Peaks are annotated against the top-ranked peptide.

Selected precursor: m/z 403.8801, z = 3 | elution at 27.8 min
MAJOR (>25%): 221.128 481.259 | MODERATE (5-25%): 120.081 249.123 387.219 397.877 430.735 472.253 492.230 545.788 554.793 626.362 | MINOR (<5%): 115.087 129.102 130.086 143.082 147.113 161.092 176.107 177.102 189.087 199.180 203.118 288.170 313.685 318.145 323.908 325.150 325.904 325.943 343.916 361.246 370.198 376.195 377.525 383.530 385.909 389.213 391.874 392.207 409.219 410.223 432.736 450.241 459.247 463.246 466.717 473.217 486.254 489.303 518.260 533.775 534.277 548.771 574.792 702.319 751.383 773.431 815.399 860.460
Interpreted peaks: y1 +K at 147.113, y3 +TL at 361.246, y4 +Q at 489.303, y5 +H at 626.362, y5 2+ at 313.685, y6 +F at 773.431, y6 2+ at 387.219, y7 +S at 860.460, y7 2+ at 430.735, y8 2+ +T at 481.259, y9 2+ +F at 554.793, y9 3+ at 370.198, b2 +TF at 249.123, y1-H2O at 129.102, y1-NH3 at 130.086, y8-H2O 2+ at 472.253, y9-H2O 2+ at 545.788, b8-H2O 2+ at 466.717, a2 at 221.128, precursor-H2O 3+ at 397.877, internal TS-CO at 161.092, internal TS at 189.087, internal TSFH at 473.217, immonium F at 120.081
Peptide matches:
  TFTSFHQTLK	99%
Modifications: none
Formula: C56H84N14O16
Error: -0.4 ppm
Matched intensity: 81%
Bond coverage: 8 of 9
Neutral mass: 1208.618 Da

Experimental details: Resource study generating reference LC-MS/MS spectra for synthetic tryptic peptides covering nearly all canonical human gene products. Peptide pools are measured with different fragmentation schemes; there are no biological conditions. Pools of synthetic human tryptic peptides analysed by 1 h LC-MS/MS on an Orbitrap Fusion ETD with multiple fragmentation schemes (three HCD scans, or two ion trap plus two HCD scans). The technique used to fragment the peptides was HCD. No biological sample was used; the peptides were synthesised.